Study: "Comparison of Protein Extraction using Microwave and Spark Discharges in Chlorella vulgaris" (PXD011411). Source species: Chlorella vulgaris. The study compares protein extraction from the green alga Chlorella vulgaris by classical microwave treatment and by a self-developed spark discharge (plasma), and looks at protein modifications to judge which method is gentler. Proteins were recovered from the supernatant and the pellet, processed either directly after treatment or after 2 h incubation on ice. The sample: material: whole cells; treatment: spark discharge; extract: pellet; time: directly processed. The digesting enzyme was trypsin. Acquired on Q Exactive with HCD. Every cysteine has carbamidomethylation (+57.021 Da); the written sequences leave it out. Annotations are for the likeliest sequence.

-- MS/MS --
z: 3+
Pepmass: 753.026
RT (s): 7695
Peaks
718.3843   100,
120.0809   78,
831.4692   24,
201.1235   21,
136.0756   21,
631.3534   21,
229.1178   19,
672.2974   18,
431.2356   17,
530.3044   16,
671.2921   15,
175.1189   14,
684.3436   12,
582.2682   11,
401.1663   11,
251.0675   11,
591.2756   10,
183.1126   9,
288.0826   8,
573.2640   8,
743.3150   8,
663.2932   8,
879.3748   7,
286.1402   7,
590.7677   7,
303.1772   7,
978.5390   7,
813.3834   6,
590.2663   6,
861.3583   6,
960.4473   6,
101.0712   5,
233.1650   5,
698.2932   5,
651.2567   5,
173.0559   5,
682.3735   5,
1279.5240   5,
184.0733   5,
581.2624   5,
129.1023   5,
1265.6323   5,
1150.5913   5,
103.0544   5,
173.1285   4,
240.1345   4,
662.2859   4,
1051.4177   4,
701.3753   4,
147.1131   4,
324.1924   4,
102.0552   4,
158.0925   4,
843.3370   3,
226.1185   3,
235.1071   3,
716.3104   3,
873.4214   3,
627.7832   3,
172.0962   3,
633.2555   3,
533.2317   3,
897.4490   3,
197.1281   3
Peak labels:
ion	m/z
y1	175.1189
y2	303.1772
y3	431.2356
y4	530.3044
y5	631.3534
y6	718.3843
y7	831.4692
y8	978.5390
y10	1150.5913
b2	229.1178
b7	716.3104
b8	879.3748
b12	1279.5240
y1-NH3	158.0925
b3-H2O	324.1924
b7-H2O	698.2932
b8-H2O	861.3583
a1	102.0552
a2	201.1235
GD internal	173.0559
IGD internal	286.1402
GDD internal	288.0826
IGDD internal	401.1663
imm(Q)	101.0712
imm(F)	120.0809
imm(Y)	136.0756
First choice: EVIGDDSYLDGDFISTVQQR (confidence 0.99)
Modifications: none
Formula: C97H149N25O37
Explained intensity: 65%
Precursor neutral mass: 2256.056 Da
Residues whose order the peaks leave open: E1-V2, I3-S7, L9-D10, G11-D12